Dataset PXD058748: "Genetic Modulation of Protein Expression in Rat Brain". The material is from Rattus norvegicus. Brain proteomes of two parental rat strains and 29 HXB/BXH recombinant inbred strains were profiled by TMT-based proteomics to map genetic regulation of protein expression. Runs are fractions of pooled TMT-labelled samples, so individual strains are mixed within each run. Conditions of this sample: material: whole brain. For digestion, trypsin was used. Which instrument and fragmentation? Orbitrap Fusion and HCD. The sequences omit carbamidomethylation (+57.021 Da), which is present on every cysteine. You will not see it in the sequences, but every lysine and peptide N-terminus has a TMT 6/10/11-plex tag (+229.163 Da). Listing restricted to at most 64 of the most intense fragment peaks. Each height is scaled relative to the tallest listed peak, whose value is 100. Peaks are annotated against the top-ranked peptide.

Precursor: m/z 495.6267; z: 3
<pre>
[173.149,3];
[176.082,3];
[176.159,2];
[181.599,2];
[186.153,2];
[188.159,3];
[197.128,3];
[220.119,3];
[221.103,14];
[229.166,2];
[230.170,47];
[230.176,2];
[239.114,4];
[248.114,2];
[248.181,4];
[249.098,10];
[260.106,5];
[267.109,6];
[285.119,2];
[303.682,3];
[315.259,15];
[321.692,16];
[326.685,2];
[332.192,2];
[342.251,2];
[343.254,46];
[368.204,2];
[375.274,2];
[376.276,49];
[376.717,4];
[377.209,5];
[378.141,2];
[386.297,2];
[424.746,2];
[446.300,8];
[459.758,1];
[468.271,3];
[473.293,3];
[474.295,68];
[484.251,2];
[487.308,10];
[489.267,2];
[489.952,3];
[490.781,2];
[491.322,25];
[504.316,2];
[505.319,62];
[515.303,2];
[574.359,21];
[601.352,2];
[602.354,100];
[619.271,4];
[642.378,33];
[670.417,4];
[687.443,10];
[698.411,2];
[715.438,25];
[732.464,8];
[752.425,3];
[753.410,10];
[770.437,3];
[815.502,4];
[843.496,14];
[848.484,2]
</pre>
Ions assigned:
ion	m/z
y1 +K	376.276
y2 +E	505.319
y3 +H	642.378
y3^2	321.692
y4 +Q	770.437
b1 +L	343.254
b2 +M	474.295
b3 +Q	602.354
b4 +L	715.438
b5 +Q	843.496
b6^2 +H	490.781
y2-H2O	487.308
y4-H2O	752.425
y4-NH3	753.410
y4-H2O^2	376.717
y4-NH3^2	377.209
b4-NH3	698.411
a1	315.259
a2	446.300
a3	574.359
a4	687.443
a5	815.502
precursor-NH3^3	489.952
internal-HE-CO	239.114
internal-HE-H2O	249.098
internal-MQ	260.106
internal-HE	267.109
intact tag	230.170
Top candidate: LMQLQHEK 0.99
Matched intensity: 83% | Source protein: Coiled-coil domain containing 6 (Ccdc6, D4AEK9) | Residues: 142-149 | Stretches of unproven order: none